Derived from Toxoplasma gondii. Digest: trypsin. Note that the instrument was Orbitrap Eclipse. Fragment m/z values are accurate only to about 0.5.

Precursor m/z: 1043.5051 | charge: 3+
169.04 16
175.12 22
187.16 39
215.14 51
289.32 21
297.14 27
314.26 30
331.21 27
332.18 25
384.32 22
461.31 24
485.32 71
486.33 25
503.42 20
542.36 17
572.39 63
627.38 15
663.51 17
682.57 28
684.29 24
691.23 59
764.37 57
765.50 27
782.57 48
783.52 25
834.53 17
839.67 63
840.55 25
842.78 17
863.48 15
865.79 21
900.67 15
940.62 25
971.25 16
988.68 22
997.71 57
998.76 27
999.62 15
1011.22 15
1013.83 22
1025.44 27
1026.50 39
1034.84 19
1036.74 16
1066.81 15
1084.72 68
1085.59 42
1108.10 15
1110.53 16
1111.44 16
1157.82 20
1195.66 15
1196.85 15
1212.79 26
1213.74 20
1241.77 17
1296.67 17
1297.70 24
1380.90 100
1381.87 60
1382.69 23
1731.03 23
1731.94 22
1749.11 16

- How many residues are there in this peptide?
  The peptide has 30 residues.

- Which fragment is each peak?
  y(1) at 175.12, a(2) at 187.16, b(2) at 215.14, y(2) at 289.32, b(3) at 314.26, b(4) at 461.31, y(4) at 485.32, y(4) 13C at 486.33, y(5) at 572.39, b(6)-H2O at 627.38, y(14)(2+) at 691.23, y(7) at 782.57, y(7) 13C at 783.52, y(17)-H2O(2+) at 834.53, y(8) at 839.67, y(8) 13C at 840.55, y(9) at 940.62, y(10) at 997.71, y(10) 13C at 998.76, b(20)(2+) at 1066.81, y(11) at 1084.72, y(11) 13C at 1085.59, y(12)-NH3 at 1195.66, y(12) at 1212.79, y(12) 13C at 1213.74, b(11) at 1241.77, y(14) at 1380.90, y(14) 13C at 1381.87, b(16) at 1749.11

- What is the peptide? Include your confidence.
  TLVFIADHQSESDM[Oxidation]GTPAQSGTGPLSPVNR
Assignment confidence: almost certain, 99%

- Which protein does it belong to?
  Uncharacterized protein (TGRH88_005090, A0A7J6KDA0), residues 24 to 53.

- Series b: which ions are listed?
  b2, b3, b4, b11, b16 and b20.

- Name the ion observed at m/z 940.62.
  m/z 940.62 is y(9): the last 9 residues (TGPLSPVNR), charge 1+.

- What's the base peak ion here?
  The ion at m/z 1380.90 is y(14), corresponding to the last 14 residues (PAQSGTGPLSPVNR), charge 1+.